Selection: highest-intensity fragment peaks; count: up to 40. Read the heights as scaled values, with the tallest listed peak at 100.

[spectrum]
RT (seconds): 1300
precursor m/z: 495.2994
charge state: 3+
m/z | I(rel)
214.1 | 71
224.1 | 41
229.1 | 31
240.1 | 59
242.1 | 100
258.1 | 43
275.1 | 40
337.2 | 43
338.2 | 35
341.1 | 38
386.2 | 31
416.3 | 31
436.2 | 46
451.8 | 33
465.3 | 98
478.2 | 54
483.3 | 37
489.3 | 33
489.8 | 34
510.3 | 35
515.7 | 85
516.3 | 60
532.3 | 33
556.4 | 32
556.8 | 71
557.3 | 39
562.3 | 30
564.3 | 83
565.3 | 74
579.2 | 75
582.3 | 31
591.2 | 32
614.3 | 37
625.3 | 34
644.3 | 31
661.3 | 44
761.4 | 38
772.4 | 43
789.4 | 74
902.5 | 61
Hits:
#1 QLLQVIQEKEKK	99%
Mass error: -0.4 ppm; Species: Homo sapiens; Stretches of unproven order: Q1-L2, L3-Q4, K9-E10
Annotated peaks: 242.1 -> b2, 789.4 -> y6, 214.1 -> a2, 902.5 -> y7, 661.3 -> y5, 275.1 -> y2, 483.3 -> b4, 451.8 -> y7++, 532.3 -> y4, 489.3 -> p-H2O+++, 582.3 -> b5

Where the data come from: Source species: Homo sapiens. Experimental condition: strain: HEK293A; material: cells; genotype: co-transfected NTD-RRP1B and CTD-PP1g split TurboID; treatment: biotin labeling; time: 4 h biotin labeling; extract: streptavidin affinity purification, on-bead digestion. The proteins underwent trypsin digestion. Acquired on LTQ Orbitrap with HCD. Fragments were measured at unit resolution, so match them within 0.5 m/z.